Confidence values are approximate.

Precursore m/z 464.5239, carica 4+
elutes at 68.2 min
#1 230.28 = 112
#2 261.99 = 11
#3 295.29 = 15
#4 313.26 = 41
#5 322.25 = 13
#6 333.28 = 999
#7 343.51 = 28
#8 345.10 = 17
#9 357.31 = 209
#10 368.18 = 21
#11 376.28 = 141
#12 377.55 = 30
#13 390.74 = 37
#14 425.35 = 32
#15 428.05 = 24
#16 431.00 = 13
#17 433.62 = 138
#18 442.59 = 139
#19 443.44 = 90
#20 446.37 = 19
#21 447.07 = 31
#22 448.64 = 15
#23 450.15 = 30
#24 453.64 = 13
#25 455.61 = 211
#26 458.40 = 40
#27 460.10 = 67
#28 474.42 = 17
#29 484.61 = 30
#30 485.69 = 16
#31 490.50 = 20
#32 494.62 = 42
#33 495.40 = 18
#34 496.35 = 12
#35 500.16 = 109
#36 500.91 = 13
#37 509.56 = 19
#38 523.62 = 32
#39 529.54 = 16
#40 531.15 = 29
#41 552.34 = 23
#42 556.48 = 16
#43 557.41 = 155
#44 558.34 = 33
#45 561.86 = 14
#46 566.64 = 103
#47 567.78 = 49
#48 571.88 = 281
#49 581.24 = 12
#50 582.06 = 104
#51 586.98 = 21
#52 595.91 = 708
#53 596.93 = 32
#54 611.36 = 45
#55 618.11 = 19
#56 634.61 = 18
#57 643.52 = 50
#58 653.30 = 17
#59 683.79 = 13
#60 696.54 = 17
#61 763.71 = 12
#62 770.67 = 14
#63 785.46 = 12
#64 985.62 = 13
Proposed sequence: (tmt)-VLDRPGPPEGPLK(tmt) with a sodium ion in place of a proton (+21.982 Da) (unlocalised) (confidence 90%)
Protein's organism: Mus musculus
Ion assignments:
- 376.28: y_1
- 643.52: y_4
- 523.62: y_8^2+
- 571.88: y_9^2+
- 442.59: b_2
- 557.41: b_3
- 357.31: b_4^2+
- 558.34: b_3 iso1

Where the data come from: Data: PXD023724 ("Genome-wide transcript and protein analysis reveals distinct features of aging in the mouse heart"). The specimen is from Mus musculus. Experimental condition: strain: Diversity Outbred; material: heart; mixed in run: 10 mice of ages 6, 12 and 18 months, both sexes. The digesting enzyme was trypsin. The spectra come from Orbitrap Fusion, and fragmentation was by CID. Fragment m/z values are accurate only to about 0.5.